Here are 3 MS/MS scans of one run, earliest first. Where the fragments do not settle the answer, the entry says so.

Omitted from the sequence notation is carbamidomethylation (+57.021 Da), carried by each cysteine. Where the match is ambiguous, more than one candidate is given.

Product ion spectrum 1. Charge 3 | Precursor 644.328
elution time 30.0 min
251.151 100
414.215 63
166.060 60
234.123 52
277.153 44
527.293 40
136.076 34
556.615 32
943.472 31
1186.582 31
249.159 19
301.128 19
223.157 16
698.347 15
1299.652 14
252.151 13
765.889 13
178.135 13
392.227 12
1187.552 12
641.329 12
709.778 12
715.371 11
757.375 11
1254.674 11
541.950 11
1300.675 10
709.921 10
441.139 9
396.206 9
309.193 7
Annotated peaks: nothing assigned
Candidates: unassigned

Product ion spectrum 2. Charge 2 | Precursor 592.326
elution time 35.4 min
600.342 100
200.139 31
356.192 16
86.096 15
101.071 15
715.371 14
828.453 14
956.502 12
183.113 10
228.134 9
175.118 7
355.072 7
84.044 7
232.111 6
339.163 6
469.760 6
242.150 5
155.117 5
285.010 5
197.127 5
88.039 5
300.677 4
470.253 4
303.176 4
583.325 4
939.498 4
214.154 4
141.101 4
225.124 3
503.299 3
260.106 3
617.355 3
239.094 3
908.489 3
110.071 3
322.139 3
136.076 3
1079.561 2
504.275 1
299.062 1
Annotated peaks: y_1 +R = 175.118, y_6 = 715.371, y_7 +L = 828.453, b_2 +LQ = 242.150, b_3 +N = 356.192, b_2-NH3 = 225.124, b_3-NH3 = 339.163, a_2 = 214.154, immonium Q-NH3 = 84.044, immonium L/I = 86.096, immonium D = 88.039, immonium Q = 101.071
Candidates: {"LQNLNTPDLR": "85%"}

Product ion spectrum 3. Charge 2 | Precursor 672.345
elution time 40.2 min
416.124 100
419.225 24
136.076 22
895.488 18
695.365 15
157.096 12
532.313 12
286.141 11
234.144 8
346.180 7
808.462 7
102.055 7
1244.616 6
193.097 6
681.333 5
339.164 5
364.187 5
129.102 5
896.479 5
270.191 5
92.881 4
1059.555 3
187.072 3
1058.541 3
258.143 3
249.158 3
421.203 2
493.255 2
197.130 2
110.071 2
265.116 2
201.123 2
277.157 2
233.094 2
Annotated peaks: y_2 +SK = 234.144, y_4 +GQ = 419.225, y_5 +I = 532.313, y_6 +Y = 695.365, y_7 +L = 808.462, y_8 +S = 895.488, y_9 +Y = 1058.541, y_11 +GE = 1244.616, b_2 +VG = 157.096, b_3 +E = 286.141, a_2 = 129.102, a_3 = 258.143, internal GE = 187.072, internal SL = 201.123, internal LY-CO = 249.158, internal LY = 277.157, internal YSL = 364.187, immonium E = 102.055, immonium Y = 136.076
Candidates: {"VGEYSLYIGQSK": "99%"}

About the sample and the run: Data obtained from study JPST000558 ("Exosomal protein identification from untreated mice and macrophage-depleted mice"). The sample derives from Mus musculus. Sample details: material: plasma-derived exosomes; treatment: untreated. Protease: trypsin. Measurements were performed with Q Exactive as the instrument.